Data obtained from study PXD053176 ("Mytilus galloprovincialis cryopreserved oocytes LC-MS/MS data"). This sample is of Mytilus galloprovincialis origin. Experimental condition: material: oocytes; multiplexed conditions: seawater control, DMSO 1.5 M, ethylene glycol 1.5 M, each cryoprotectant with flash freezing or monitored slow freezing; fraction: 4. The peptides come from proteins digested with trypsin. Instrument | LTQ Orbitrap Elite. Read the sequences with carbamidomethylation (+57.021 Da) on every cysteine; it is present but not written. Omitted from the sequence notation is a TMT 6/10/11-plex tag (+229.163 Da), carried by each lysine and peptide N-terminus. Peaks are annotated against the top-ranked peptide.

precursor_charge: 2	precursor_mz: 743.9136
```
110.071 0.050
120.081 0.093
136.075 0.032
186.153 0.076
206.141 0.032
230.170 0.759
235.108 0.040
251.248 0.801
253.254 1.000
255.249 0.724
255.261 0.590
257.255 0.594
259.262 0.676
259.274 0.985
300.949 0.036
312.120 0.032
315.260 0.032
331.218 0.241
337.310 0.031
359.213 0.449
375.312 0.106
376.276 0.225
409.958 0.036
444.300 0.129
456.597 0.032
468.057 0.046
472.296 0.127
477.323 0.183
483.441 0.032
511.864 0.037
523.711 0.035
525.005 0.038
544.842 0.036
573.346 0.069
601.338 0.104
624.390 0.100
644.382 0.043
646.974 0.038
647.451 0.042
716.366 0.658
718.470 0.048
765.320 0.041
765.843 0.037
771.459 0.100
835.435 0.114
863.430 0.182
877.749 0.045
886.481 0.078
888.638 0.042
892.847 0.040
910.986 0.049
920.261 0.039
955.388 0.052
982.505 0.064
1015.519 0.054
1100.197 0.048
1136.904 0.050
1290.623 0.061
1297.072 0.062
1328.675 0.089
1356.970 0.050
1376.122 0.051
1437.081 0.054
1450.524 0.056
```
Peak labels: y1 = 376.28, y2 = 477.32, y3 = 624.39, y4 = 771.46, y5 = 886.48, y6 = 1015.52, b1 = 359.21, b2 = 472.30, b3 = 601.34, b4 = 716.37, b5 = 863.43, a1 = 331.22, a2 = 444.30, a3 = 573.35, a5 = 835.44, immonium F = 120.08, cleaved tag = 230.17
Possible sequences: {"ELEDFFTK": "99%"}
Theoretical neutral mass: 1485.8121 Da | Precursor error: +0.4 ppm | Cleavages seen: 7 of 7 | Protein match: Uncharacterized protein (MGAL_10B020945, A0A8B6FME8) | Protein positions: 357-364 | Species: Mytilus galloprovincialis | Observed mass: 1485.813 Da